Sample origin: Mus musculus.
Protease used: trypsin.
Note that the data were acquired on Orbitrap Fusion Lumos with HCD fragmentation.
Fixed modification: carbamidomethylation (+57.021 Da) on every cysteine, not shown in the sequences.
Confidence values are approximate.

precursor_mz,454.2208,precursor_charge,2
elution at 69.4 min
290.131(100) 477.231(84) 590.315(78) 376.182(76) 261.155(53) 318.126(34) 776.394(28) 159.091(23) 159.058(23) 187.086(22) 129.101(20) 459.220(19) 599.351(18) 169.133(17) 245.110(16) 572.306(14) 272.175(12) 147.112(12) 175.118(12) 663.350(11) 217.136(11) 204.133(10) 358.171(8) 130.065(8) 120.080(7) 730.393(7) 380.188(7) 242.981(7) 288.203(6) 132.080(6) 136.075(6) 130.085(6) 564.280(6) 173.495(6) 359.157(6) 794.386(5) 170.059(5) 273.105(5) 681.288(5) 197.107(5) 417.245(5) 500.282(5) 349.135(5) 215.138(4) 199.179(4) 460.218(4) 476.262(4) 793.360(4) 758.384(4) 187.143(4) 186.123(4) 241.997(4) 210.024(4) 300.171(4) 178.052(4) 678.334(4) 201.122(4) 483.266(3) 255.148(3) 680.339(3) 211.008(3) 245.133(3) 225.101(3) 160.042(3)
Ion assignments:
y1 +K 147.112
y2 +G 204.133
y3 +G 261.155
y4 +N[+0.9840] 376.182
y5 +T 477.231
y6 +I 590.315
y7 +W 776.394
b2 +MW 318.126
y1-H2O 129.101
y1-NH3 130.085
y2-H2O 186.123
y4-H2O 358.171
y4-NH3 359.157
y5-H2O 459.220
y6-H2O 572.306
y7-H2O 758.384
y7-NH3 2+ 380.188
a2 290.131
IT-CO internal 187.143
IT internal 215.138
WI-CO internal 272.175
WI internal 300.171
imm. W 159.091
Ranking:
* MWITN[+0.9840]GGK | near certain
Modifications: deamidation on N5 | Formula: C40H62N10O12S | Mass error: +0.1 ppm | Explained intensity: 68% | Backbone bonds with an ion: 7 of 7 | Source protein: Medium-chain specific acyl-CoA dehydrogenase, mitochondrial (Acadm, P45952) | Protein positions: 190-197 | Organism: Mus musculus | Stretches of unproven order: none